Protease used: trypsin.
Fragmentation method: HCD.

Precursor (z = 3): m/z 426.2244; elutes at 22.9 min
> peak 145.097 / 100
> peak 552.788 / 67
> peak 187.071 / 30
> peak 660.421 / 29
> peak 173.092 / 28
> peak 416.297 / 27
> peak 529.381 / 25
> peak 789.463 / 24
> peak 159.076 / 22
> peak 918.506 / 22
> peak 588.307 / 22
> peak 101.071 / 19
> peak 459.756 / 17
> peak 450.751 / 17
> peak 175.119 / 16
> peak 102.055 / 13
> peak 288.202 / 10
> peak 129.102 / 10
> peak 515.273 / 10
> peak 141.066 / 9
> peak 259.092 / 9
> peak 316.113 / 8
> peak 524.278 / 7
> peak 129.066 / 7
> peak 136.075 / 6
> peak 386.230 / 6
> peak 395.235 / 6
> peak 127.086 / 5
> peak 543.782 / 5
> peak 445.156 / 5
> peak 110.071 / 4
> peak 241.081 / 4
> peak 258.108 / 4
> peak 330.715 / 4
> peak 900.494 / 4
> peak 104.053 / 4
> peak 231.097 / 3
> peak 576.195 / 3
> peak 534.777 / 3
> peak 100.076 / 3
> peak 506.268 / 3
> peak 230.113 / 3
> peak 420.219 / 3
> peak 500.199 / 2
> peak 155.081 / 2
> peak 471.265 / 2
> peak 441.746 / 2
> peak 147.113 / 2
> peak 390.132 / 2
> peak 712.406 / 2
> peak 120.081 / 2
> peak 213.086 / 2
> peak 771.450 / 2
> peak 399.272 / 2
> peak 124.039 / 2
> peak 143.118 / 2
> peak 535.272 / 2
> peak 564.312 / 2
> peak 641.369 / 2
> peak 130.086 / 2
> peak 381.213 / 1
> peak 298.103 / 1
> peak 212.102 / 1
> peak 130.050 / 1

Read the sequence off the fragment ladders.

Precursor (3+) at m/z 426.2244: neutral mass 1275.651 Da.

y ladder, starting at 19.018 for water plus a proton, read from the C-terminus:
y1 175.119: +156.101 = R
y2 288.202: +113.083 = L/I
y3 416.297: +128.095 = K
y4 529.381: +113.084 = L/I
y5 660.421: +131.040 = M
y6 789.463: +129.042 = E
y7 918.506: +129.043 = E
How far from the last y ion to MH+? 358.15 = a gap that this step does not resolve

Take a proton (1.007) as the start and read the b series from the N-terminus:
b2 173.092: +172.085 = a gap, perhaps A + T
b3 230.113: +57.021 = G

b 230.113 plus y 918.506 differs from the neutral mass plus two protons by 129.05 = E

These steps get as far as [172.085]GEEEMLKLR, leaving the gaps open. I and L are not distinguished.

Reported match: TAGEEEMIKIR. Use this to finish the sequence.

- TA: calculated 172.085, observed 172.085
Peptide mass: 1275.649 Da (calculated).

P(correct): 99%
Assigned peaks: internal AG-CO at 101.071 | imm(E) at 102.055 | imm(M) at 104.053 | internal AG at 129.066 | a2 at 145.097 | b2-H2O at 155.081 | internal GE-CO at 159.076 | b2 at 173.092 | y1 at 175.119 | internal GE at 187.071 | b3-H2O at 212.102 | b3 at 230.113 | internal EE-CO at 231.097 | internal EE-H2O at 241.081 | internal AGE at 258.108 | internal EE at 259.092 | y2 at 288.202 | internal GEE-H2O at 298.103 | internal GEE at 316.113 | y5 2+ at 330.715 | y6-H2O 2+ at 386.230 | internal EEM at 390.132 | y6 2+ at 395.235 | y3-NH3 at 399.272 | y3 at 416.297 | precursor-H2O 3+ at 420.219 | internal GEEE at 445.156 | y7-H2O 2+ at 450.751 | y7 2+ at 459.756 | y8-H2O 2+ at 515.273 | y8 2+ at 524.278 | y4 at 529.381 | y9-H2O 2+ at 543.782 | y9 2+ at 552.788 | y10 2+ at 588.307 | y5 at 660.421 | y6-H2O at 771.450 | y6 at 789.463 | y7-H2O at 900.494 | y7 at 918.506